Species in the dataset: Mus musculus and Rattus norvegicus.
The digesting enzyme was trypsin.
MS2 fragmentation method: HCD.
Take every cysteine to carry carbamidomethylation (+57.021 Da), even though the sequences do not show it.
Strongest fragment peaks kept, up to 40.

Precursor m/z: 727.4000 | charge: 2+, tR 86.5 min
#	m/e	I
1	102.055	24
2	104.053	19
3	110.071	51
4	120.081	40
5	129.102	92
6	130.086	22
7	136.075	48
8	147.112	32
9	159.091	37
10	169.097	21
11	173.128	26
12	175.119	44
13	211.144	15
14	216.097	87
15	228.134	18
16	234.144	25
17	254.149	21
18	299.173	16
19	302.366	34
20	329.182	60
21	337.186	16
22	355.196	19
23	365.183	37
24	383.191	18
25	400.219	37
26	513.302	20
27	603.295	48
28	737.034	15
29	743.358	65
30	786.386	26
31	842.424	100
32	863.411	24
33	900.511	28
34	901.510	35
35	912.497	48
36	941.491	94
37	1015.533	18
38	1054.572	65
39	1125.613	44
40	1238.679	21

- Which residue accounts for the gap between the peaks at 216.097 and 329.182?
  With a residue mass of 113.084, leucine or isoleucine (L/I) matches the gap of 113.085.

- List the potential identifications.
  TNLALVVGTHSWR 99%

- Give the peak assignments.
  110.07 imm(H); 159.09 imm(W); 175.12 y(1); 216.10 b(2); 228.13 int(NL); 299.17 int(NLA); 329.18 b(3); 383.19 b(4)-NH3; 400.22 b(4); 513.30 b(5); 743.36 y(6); 842.42 y(7); 941.49 y(8); 1054.57 y(9); 1125.61 y(10)

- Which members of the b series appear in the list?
  b2, b3, b4 and b5.